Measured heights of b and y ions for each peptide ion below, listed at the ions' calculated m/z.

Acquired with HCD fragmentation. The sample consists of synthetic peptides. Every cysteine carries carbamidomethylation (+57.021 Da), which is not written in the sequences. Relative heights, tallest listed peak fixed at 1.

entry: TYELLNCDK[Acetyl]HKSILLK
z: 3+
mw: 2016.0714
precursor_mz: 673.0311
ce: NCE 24
m_z: [147.113,260.197,265.118,394.161,504.832,507.245,642.361,699.382,755.924,812.466,876.987,935.990,958.519]
rel: [0.020,0.010,0.190,0.110,0.010,0.050,0.040,0.260,0.340,0.400,1.000,0.020,0.050]
ion: ["y1","y2","b2","b3","y8^2","b4","y10^2","y11^2","y12^2","y13^2","y14^2","b15^2","y15^2"]

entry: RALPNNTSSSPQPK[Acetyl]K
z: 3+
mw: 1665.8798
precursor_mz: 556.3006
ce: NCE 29
m_z: [147.113,207.639,219.645,276.666,317.218,320.195,333.688,341.230,363.711,384.212,407.227,414.271,438.282,542.330,552.325,639.382,663.836,666.368,726.414,767.416,813.446,854.448,900.479,941.480,1001.526,1028.512,1253.623]
rel: [0.120,0.010,0.010,0.010,0.050,0.350,0.150,0.600,0.100,0.310,0.010,1.000,0.010,0.040,0.390,0.760,0.020,0.400,0.310,0.290,0.520,0.090,0.400,0.050,0.080,0.150,0.020]
ion: ["y1","y3^2","b4^2","b5^2","y2","y5^2","b6^2","b3","y6^2","b7^2","y7^2","y3","b4","y4","b5","y5","y12^2","b6","y6","b7","y7","b8","y8","b9","y9","b10","b12"]

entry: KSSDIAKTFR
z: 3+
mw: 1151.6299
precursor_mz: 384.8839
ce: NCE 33
m_z: [175.119,216.134,276.169,311.687,322.187,368.229,418.193,423.235,425.743,469.259,512.775,531.277,551.330,622.367,735.451,850.478,937.510]
rel: [0.176,0.012,0.071,0.059,0.176,0.106,0.153,0.753,0.094,0.165,0.188,0.024,1.000,0.835,0.141,0.153,0.035]
ion: ["y1","b2","y4^2","y5^2","y2","y6^2","b4","y3","y7^2","y8^2","y9^2","b5","y4","y5","y6","y7","y8"]

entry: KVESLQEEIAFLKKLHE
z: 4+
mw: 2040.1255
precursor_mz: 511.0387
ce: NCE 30
m_z: [148.060,228.171,279.168,285.119,343.198,357.213,366.894,384.242,407.719,444.245,457.777,493.295,495.608,526.298,549.837,557.329,614.358,654.393,678.880,685.388,742.909,767.477,814.430,914.546,985.583,1098.667]
rel: [0.070,0.050,0.030,0.230,0.060,0.140,0.020,0.080,0.020,0.760,0.200,0.550,0.030,0.120,0.570,0.720,0.610,0.170,1.000,0.150,0.140,0.150,0.040,0.120,0.120,0.020]
ion: ["y1","b2","b5^2","y2","b6^2","b3","y9^3","y6^2","b7^2","b4","y7^2","y8^2","y12^3","y4","y9^2","b5","y10^2","y5","y11^2","b6","y12^2","y6","b7","y7","y8","y9"]